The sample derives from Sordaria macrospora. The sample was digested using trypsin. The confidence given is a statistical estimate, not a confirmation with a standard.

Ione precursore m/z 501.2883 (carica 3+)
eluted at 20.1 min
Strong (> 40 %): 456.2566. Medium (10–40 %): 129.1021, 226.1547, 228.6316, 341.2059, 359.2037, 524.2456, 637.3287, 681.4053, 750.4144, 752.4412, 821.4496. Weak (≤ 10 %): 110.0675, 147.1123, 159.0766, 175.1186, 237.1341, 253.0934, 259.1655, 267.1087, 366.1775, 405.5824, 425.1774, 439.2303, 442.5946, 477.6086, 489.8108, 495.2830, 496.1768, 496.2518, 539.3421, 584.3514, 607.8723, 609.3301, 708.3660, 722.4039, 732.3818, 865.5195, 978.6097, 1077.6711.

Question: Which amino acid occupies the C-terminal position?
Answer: It is arginine (R).

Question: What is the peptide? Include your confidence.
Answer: ASEHVLIAPKPPSR
Confidence: 99%

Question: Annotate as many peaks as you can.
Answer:
y4: 456.2566
y6: 681.4053
internal-PK: 226.1547
b6: 637.3287
b7: 750.4144
y4^2+: 228.6316
b5: 524.2456
y7: 752.4412
b8: 821.4496
y3: 359.2037
y6^2+: 341.2059
y11^3+: 405.5824
y9: 978.6097
y10^2+: 539.3421
y13^3+: 477.6086
b4: 425.1774
y11^2+: 607.8723
y9^2+: 489.8108
y5: 584.3514
y8: 865.5195
a5: 496.2518
internal-HV: 237.1341
y1: 175.1186
b2: 159.0766
p-H2O^3+: 495.2830
y4-NH3: 439.2303
y10: 1077.6711
internal-EHV: 366.1775
internal-EH: 267.1087